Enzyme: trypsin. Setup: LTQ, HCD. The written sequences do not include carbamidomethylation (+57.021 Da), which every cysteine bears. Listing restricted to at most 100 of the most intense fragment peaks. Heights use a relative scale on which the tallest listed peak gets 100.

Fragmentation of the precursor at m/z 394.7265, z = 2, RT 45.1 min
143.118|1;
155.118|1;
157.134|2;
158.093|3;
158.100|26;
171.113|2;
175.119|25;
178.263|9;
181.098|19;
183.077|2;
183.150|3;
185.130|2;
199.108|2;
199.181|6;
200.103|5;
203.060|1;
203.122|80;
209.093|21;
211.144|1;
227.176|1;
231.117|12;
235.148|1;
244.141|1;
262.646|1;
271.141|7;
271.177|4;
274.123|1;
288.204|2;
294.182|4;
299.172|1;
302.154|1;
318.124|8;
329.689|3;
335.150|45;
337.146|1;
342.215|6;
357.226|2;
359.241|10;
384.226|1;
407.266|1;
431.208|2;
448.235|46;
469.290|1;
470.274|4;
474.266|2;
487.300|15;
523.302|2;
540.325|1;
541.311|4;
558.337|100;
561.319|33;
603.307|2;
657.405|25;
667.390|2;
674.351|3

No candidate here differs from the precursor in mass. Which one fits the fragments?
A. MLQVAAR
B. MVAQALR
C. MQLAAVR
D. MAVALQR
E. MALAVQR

Answer: B
Counting the matched b and y ions gives 2 for A, 8 for B, 2 for C, 4 for D and 2 for E.

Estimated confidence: 99%
Ion assignments: 558.337 -> y5, 203.122 -> a2, 657.405 -> y6, 175.119 -> y1, 487.300 -> y4, 231.117 -> b2, 359.241 -> y3, 271.141 -> int. AQA, 342.215 -> y3-17, 200.103 -> int. AQ, 470.274 -> y4-17, 541.311 -> y5-17, 271.177 -> y2-17, 158.093 -> y1-17, 288.204 -> y2, 157.134 -> int. AL-28, 185.130 -> int. AL, 171.113 -> int. VA, 302.154 -> b3, 469.290 -> y4-18, 143.118 -> int. VA-28, 384.226 -> int. AQAL, 299.172 -> int. VAQ